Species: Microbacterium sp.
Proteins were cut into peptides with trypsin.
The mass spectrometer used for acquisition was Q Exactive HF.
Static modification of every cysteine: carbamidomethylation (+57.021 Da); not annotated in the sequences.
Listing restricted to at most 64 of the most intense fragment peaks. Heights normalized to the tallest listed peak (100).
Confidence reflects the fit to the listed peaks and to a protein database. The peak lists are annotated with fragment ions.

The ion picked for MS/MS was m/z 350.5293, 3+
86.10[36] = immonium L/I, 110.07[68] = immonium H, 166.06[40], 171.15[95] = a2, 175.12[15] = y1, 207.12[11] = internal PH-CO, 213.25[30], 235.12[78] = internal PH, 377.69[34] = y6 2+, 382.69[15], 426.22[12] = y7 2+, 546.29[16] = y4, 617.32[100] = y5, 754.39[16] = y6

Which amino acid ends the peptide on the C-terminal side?
R = arginine.

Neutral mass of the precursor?
Computed: 1048.566 Da. Method: (m/z − 1.00728) × 3.

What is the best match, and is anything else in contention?
#1 VVPHAELER (confident, 99%)

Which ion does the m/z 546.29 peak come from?
m/z 546.29 is y4: the last 4 residues (ELER), charge 1+.